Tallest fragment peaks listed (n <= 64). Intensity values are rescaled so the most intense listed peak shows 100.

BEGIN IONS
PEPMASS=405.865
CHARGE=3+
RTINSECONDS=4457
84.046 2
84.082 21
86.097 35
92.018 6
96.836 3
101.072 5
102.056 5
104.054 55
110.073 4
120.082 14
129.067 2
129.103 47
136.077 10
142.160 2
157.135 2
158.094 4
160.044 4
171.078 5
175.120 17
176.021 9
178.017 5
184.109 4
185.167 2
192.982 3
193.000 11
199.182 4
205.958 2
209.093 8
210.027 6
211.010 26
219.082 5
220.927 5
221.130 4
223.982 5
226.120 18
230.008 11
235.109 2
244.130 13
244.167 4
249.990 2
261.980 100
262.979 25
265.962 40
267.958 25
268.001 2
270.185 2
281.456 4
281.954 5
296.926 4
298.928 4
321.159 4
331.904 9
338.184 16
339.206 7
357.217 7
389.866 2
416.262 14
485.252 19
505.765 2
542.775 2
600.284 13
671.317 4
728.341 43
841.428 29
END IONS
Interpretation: MDKIGADFYR
Conf.: high, 99%
Not ruled out: none close
Calculated mass: 1214.5754 Da
Order not fixed by the main ion series: D2-K3
Fragment matches: 84.08 -> imm(K-NH3), 86.10 -> imm(L/I), 104.05 -> imm(M), 120.08 -> imm(F), 136.08 -> imm(Y), 158.09 -> y1-NH3, 175.12 -> y1, 219.08 -> a2, 321.16 -> y2-NH3, 338.18 -> y2, 357.22 -> int DKI, 485.25 -> y3, 542.78 -> y9++, 600.28 -> y4, 671.32 -> y5, 728.34 -> y6, 841.43 -> y7

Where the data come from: Protease used: trypsin. MS used: Q Exactive.